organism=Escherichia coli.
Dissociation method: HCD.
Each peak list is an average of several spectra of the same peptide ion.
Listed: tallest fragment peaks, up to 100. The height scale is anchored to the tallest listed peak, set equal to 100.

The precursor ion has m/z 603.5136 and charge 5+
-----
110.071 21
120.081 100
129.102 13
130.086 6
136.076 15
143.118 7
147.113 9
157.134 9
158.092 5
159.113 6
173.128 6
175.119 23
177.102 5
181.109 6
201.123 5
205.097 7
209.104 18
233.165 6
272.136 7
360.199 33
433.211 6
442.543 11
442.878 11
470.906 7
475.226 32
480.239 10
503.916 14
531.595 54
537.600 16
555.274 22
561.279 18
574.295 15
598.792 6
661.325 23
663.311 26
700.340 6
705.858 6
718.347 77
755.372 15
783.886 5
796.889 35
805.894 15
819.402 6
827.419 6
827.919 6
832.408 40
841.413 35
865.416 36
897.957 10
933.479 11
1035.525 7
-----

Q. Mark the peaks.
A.
175.12 → y1 +R
360.20 → y3 +AN
475.23 → y4 +D
574.30 → y5 +V
661.33 → y6 +S
718.35 → y7 +G
865.42 → y8 +F
433.21 → y8++
1035.53 → y10 +GL
209.10 → b2 +HA
598.79 → b11++
663.31 → b12++ +E
442.54 → b12+++
480.24 → b13+++ +I
755.37 → b14++ +A
503.92 → b14+++
805.89 → b15++ +T
537.60 → b15+++
841.41 → b16++ +A
561.28 → b16+++
897.96 → b17++ +I
933.48 → b18++ +A
158.09 → y1-NH3
272.14 → y2-NH3
700.34 → y7-H2O
796.89 → b15-H2O++
832.41 → b16-H2O++
181.11 → a2
177.10 → internal FG-CO
205.10 → internal FG
110.07 → imm(H)
120.08 → imm(F)
442.88 → b12+++ 13C

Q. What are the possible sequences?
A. HATLAGHSFHHEIATAIALGLFGSVDANR (99%)

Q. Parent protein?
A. Xylose isomerase (xylA, P00944), residues 271 to 299.